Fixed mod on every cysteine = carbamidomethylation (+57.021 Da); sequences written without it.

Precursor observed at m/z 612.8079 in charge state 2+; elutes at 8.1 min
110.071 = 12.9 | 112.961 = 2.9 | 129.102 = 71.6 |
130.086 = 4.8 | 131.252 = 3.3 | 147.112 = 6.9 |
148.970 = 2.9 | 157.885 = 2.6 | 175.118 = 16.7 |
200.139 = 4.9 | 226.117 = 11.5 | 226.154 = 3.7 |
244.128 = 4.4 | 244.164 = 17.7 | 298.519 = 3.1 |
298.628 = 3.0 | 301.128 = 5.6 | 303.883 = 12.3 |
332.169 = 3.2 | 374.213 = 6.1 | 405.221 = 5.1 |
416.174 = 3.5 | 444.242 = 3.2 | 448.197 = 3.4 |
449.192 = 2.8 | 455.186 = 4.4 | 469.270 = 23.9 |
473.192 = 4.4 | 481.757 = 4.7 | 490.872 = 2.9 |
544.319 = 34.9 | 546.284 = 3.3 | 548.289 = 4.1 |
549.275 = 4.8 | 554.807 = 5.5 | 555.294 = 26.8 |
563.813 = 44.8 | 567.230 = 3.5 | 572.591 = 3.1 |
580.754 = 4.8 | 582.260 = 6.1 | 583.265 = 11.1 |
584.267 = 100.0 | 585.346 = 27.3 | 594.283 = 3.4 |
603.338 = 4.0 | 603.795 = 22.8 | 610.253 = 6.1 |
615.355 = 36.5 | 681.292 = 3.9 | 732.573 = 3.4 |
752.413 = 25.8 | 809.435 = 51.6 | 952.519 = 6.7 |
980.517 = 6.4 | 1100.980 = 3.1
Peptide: N[Deamidated]GDKGHAGLAGAR
Chance of being right: 0.99
Alternatives: -
Modifications: deamidation on N1 | Chemical formula: C49H81N19O18 | Error: +0.4 ppm | Matched intensity: 41% | Bonds covered: 8 of 12 | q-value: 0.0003 | Source protein: Collagen alpha-2(I) chain (COL1A2, P08123) | Organism: Homo sapiens | Observed mass: 1223.601 Da | Order taken from the database: G2-D3, G8-L9, A10-A12
Peak assignments: [(110.071, "imm H"), (175.118, "y1"), (244.128, "DK internal"), (374.213, "y4"), (405.221, "y9++"), (416.174, "b4"), (455.186, "b5-H2O"), (469.270, "y10++"), (544.319, "y6"), (546.284, "y12-H2O++"), (555.294, "y12++"), (582.260, "a6"), (603.795, "parent-H2O++"), (610.253, "b6"), (615.355, "y7"), (681.292, "b7"), (752.413, "y8"), (809.435, "y9")]

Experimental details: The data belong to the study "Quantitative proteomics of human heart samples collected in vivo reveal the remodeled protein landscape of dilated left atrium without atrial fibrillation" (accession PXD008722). Sample species: Homo sapiens. Experimental condition: material: right atrium biopsy; clinical group: mitral valve regurgitation; fraction: 11. Peptides were produced with trypsin as the protease. Recorded with HCD fragmentation (instrument: Q Exactive).